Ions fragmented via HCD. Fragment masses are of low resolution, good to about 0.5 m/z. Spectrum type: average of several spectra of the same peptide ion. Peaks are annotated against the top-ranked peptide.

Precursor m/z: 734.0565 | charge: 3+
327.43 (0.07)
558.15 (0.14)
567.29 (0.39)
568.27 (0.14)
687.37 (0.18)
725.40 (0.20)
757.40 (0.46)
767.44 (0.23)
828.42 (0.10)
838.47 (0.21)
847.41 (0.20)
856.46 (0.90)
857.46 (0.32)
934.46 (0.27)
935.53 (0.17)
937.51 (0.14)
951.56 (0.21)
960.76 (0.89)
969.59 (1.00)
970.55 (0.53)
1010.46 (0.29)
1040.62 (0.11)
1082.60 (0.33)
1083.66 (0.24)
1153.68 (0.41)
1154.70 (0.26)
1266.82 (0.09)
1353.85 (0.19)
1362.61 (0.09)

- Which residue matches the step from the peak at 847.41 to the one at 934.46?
  Gap of 87.05 observed, consistent with residue mass 87.03 for serine (S).

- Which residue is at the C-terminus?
  Residue: tyrosine (Y).

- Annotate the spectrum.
  b5 (558.15); b7 (757.40); a8 (828.42); b8-H2O (838.47); y7 (847.41); b8 (856.46); b8 isotope (857.46); y8 (934.46); y8 isotope (935.53); b9-H2O or b18-H2O++ (951.56); b18++ (960.76); b9 (969.59); b9 isotope (970.55); b19++ (1010.46); b10 (1082.60); b10 isotope (1083.66); b11 (1153.68); b11 isotope (1154.70); b12 (1266.82); b13 (1353.85)

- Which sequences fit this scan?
  - ASVYHQAVILALSPFHNAVY (prob. 0.99)

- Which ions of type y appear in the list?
  y7 and y8.

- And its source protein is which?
  Inosine/xanthosine triphosphatase (yjjX, P39411), residues 151 to 170.